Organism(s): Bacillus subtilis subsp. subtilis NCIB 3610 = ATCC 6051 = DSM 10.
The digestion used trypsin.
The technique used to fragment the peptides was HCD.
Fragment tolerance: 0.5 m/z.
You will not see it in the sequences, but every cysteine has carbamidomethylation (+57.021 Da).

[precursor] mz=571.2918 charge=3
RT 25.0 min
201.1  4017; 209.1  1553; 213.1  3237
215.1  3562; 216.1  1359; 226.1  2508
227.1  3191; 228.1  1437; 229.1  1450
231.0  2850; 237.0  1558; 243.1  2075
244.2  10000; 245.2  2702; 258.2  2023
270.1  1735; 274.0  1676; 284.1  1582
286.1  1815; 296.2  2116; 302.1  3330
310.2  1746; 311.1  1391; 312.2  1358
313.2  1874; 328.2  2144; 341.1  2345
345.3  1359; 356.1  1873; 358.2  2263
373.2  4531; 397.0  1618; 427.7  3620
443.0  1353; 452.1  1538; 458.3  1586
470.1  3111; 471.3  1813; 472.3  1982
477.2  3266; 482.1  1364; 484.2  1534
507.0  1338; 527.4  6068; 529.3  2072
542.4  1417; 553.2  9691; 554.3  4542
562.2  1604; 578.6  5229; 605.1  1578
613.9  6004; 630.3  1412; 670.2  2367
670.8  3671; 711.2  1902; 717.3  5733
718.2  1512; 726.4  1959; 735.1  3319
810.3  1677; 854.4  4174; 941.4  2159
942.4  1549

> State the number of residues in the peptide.
It contains 15 residues.

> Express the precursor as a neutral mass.
Evaluating 3 × (m/z − 1.00728) gives 1710.854 Da.

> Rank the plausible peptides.
DQELASDVHSEVVKR
Certainty: 99%

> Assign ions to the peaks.
b2 (244.2); y11^2 (613.9); y6 (717.3); y10^2 (578.6); b3 (373.2); y7 (854.4); y12^2 (670.8); y7^2 (427.7); y13^2 (735.1); y8^2 (477.2); b2-H2O (226.1); b3-NH3 (356.1); y6 isotope (718.2); y5 (630.3)

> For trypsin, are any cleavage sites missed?
1: after K14.

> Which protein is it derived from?
Putative N-acetylmuramoyl-L-alanine amidase YrvJ (yrvJ, O32041), residues 442 to 456.

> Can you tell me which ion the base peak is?
Identity of m/z 244.2: b2 - the first 2 residues (DQ), charge 1+.